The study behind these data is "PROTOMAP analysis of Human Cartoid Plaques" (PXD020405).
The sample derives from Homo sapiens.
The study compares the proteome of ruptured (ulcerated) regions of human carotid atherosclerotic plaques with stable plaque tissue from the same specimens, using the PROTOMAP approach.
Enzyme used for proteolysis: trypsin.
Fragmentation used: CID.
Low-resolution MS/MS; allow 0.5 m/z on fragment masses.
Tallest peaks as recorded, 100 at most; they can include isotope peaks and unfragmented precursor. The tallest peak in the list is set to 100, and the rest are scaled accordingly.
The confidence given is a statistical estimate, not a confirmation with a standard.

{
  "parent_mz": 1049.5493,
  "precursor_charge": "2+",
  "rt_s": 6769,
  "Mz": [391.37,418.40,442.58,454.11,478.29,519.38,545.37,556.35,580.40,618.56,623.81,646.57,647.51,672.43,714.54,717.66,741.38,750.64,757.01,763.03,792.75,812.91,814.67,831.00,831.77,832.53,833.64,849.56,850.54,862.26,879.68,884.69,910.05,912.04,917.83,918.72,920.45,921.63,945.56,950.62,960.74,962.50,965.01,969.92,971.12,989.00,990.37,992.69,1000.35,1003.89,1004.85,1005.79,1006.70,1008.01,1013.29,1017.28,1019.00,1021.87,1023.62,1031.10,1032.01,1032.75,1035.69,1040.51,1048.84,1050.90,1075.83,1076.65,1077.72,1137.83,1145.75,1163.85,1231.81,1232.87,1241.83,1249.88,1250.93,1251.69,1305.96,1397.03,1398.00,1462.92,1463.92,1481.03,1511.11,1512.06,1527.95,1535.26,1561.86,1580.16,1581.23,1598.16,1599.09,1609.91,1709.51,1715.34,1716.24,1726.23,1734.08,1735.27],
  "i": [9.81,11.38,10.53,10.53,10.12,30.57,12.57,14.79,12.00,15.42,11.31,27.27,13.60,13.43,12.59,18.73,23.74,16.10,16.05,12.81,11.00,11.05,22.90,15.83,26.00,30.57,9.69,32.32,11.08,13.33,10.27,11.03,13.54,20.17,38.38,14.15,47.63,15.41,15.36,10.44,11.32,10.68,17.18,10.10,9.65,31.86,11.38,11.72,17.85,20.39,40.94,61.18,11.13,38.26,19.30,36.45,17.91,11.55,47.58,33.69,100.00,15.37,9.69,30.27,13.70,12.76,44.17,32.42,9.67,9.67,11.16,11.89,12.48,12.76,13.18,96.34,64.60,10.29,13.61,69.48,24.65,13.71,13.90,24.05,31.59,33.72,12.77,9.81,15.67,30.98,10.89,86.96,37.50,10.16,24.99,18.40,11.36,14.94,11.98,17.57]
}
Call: TGTLQSNFC(+71.04)ASSLVVTATVK
Match probability: 90%
Could also be: none
Monoisotopic mass: 2097.0776 Da | Mass error: +3.1 ppm | Matched intensity: 52% | Cleavages seen: 14 of 19 | Species: Homo sapiens | Precursor neutral mass: 2097.084 Da | Residues the ladder does not order: T1-T3, A17-K20
Ions assigned:
* 418.40 = y4
* 519.38 = y5
* 618.56 = y6
* 717.66 = y7
* 831.00 = y8
* 831.77 = b8-H2O
* 832.53 = b8-NH3
* 833.64 = b8-NH3 13C
* 849.56 = b8
* 850.54 = b8 13C
* 917.83 = y9
* 918.72 = y9 13C
* 920.45 = y17 2+
* 1004.85 = y10
* 1005.79 = b9-H2O
* 1023.62 = b9
* 1040.51 = precursor-H2O 2+
* 1075.83 = y11
* 1076.65 = y11 13C
* 1163.85 = b11-H2O
* 1232.87 = y12-NH3
* 1249.88 = y12
* 1250.93 = y12 13C
* 1397.03 = y13
* 1398.00 = y13 13C
* 1462.92 = b14-H2O
* 1463.92 = b14-NH3
* 1481.03 = b14
* 1511.11 = y14
* 1512.06 = y14 13C
* 1580.16 = b15
* 1581.23 = b15 13C
* 1598.16 = y15
* 1599.09 = y15 13C
* 1726.23 = y16
* 1734.08 = b17-H2O